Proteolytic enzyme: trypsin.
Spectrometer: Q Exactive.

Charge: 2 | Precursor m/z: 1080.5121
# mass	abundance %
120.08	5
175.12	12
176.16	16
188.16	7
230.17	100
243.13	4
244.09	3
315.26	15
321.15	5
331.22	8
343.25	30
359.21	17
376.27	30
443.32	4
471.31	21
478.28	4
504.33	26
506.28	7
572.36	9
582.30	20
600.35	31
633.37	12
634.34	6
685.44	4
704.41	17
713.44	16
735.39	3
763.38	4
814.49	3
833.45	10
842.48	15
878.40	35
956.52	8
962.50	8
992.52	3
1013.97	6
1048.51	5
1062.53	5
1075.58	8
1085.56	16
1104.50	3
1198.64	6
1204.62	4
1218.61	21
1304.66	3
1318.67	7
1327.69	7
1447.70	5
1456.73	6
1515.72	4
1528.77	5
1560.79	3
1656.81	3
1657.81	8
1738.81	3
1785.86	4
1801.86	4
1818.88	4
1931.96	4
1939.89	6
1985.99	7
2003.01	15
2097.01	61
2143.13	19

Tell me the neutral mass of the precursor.
Mass (neutral) 2159.010 Da, computed as (m/z − 1.00728) × 2.

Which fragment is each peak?
175.12 = y1, 582.30 = y4, 359.21 = b1, 506.28 = b2, 634.34 = b3, 763.38 = b4, 878.40 = b5, 1104.50 = b7, 321.15 = y2-NH3, 992.52 = y8-CH4SO, 1218.61 = y10-CH4SO, 331.22 = a1, 478.28 = a2, 735.39 = a4, 1048.51 = p-CH4SO^2, 120.08 = imm. F, 230.17 = whole tag

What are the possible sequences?
[+229.1629]-EFQEDPEM[+15.9949]LVDLMYR [very high]

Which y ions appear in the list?
y1 and y4.

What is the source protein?
Dedicator of cytokinesis protein 7 (NEMVEDRAFT_v1g241086, A7RW14), residues 1630 to 1644.

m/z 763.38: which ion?
The signal at m/z 763.38 corresponds to b4, namely the first 4 residues (EFQE), charge 1+.

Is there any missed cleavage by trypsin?
No.